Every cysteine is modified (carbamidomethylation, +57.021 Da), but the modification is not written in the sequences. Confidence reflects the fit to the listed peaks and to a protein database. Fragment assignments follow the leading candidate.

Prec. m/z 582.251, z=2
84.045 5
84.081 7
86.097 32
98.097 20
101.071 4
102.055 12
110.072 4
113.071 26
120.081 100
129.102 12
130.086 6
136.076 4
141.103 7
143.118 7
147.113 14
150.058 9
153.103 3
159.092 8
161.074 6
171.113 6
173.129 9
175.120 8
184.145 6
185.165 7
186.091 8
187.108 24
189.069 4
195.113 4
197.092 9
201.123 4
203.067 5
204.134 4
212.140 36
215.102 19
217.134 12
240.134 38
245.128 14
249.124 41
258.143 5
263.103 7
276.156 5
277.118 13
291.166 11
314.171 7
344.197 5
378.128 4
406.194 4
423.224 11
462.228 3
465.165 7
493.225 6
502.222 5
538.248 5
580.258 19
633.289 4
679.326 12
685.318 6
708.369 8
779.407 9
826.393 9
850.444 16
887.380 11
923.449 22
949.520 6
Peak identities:
imm. E-H2O 84.045
imm. K-NH3 84.081
imm. E 102.055
imm. F 120.081
y1-H2O 129.102
y1-NH3 130.086
y1 147.113
a2 249.124
y2-H2O 258.143
y2 276.156
b2 277.118
int(DFD) 378.128
y3-NH3 406.194
y3 423.224
int(SDFD) 465.165
y4 538.248
y5 685.318
y7 887.380
Peptide matches:
- FESDFDFEK [99%]
Calculated monoisotopic mass: 1162.4819 Da | Explained intensity: 35% | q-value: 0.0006 | Protein: Protein LSM14 homolog car-1 (car-1, Q9XW17) | Residues: 186-194
Probably co-isolated: DVVAASAFVER [z=2] - y1 175.120, b2 215.102, b3 314.171, y6 708.369, y7 779.407, y8 850.444

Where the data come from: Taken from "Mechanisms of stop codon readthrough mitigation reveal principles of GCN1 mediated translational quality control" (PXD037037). Organisms in this study: Caenorhabditis elegans and Homo sapiens. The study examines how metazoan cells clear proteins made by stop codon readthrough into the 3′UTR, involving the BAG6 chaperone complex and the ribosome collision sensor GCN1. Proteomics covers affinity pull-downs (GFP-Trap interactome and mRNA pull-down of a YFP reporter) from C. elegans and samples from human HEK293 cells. Protein cleavage by trypsin. Instrument: Q Exactive HF, HCD.